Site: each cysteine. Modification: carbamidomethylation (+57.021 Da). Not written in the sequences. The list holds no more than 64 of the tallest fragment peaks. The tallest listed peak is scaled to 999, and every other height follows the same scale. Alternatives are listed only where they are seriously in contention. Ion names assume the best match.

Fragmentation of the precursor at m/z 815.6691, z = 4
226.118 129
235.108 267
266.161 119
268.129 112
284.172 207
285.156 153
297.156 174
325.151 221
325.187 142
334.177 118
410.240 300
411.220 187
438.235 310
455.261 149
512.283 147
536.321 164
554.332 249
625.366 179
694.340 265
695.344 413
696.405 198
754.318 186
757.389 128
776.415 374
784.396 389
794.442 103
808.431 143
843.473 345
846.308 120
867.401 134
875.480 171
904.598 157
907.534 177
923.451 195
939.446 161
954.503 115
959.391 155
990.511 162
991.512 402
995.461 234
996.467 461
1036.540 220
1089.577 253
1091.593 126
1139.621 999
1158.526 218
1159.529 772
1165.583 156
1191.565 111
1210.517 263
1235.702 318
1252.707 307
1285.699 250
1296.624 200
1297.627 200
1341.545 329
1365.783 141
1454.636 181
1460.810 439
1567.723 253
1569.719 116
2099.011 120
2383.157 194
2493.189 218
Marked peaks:
y2 +HK: 284.172
y4 +EV: 512.283
y5 +I: 625.366
y6 +A: 696.405
y7 +F: 843.473
y10 +PAQ: 1139.621
y11 +L: 1252.707
y12 +I: 1365.783
b3 +QGV: 285.156
b5 +GI: 455.261
b6 +V: 554.332
y2-H2O: 266.161
y8-NH3: 954.503
y22-NH3: 2493.189
y23-NH3++: 1296.624
b3-NH3: 268.129
b4-NH3: 325.151
b5-NH3: 438.235
b6-H2O: 536.321
internal-PAQ: 297.156
internal-PVQ: 325.187
internal-LPAQ: 410.240
Proposed peptide: QGVGIVPVQGNICSGCHMILPAQFAIEVHK
Posterior probability: 0.90
Modified residues: only the fixed ones
Calculated monoisotopic mass: 3258.6464 Da
Mass error: +0.3 ppm
Bond coverage: 11 of 29
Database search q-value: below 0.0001
From protein: Nucleic acid-binding protein (FUT82_13300, A0A0B7GRU6)
Neutral mass: 3258.647 Da
Residues whose order the peaks leave open: Q1-V3, G4-I5, P7-M18, P21-Q23, E27-V28, H29-K30

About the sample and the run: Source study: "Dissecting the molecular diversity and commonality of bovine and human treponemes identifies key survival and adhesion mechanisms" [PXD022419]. Experimental condition: organism: Treponema phagedenis; material: cell pellet. Protein cleavage by trypsin. The instrument was Q Exactive.